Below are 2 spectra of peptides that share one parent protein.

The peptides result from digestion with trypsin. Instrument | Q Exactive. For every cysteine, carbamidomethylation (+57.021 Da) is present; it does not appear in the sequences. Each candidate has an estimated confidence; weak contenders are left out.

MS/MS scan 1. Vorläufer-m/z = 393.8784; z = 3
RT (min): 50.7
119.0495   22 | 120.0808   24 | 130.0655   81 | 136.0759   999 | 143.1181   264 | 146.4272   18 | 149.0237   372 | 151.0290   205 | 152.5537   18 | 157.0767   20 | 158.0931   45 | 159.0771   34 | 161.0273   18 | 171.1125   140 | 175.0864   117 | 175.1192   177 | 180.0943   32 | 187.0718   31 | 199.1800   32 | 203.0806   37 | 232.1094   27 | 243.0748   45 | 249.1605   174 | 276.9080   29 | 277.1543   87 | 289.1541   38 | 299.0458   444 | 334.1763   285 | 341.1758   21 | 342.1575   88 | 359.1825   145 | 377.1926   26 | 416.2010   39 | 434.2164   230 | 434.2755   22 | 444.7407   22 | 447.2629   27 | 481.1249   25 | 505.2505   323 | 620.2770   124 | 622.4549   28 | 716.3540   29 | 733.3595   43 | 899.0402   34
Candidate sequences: {"AVYLLDAGW[Oxidation]R": "90%"}
Labelled peaks: 136.0759 is imm Y, 143.1181 is a2, 158.0931 is y1-NH3, 159.0771 is int(DA-CO), 171.1125 is b2, 175.1192 is y1, 187.0718 is int(DA), 249.1605 is int(YL-CO), 277.1543 is int(YL), 334.1763 is b3, 359.1825 is y2-H2O, 377.1926 is y2, 416.2010 is y3-H2O, 434.2164 is y3, 447.2629 is b4, 505.2505 is y4, 620.2770 is y5, 733.3595 is y6

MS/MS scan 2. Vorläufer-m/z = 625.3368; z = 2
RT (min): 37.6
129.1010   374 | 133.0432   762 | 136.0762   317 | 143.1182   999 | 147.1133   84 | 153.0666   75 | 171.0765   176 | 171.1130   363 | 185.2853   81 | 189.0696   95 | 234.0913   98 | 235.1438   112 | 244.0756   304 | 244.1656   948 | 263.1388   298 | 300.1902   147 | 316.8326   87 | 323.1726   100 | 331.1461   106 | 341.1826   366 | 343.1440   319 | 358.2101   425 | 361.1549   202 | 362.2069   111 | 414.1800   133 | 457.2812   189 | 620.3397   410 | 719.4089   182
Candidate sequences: {"AVCTVVYVNPK": "99%"}
Labelled peaks: 129.1010 is y1-H2O, 133.0432 is imm C(cam), 136.0762 is imm Y, 143.1182 is a2, 147.1133 is y1, 171.1130 is b2, 235.1438 is int(VY-CO), 244.1656 is y2, 263.1388 is int(VY), 300.1902 is int(TVV), 331.1461 is b3, 341.1826 is y3-NH3, 343.1440 is int(VCT-H2O), 358.2101 is y3, 361.1549 is int(VCT), 362.2069 is int(VVY), 414.1800 is b4-H2O, 457.2812 is y4, 620.3397 is y5, 719.4089 is y6

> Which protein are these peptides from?
Multiple sugar transport system substrate-binding protein (HMPREF9195_01391, A0AA87NRL8, Treponema medium).

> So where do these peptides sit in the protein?
AVCTVVYVNPK (150-160), AVYLLDAGWR (271-280).

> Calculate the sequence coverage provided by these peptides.
5% coverage, from 21 of 436 residues.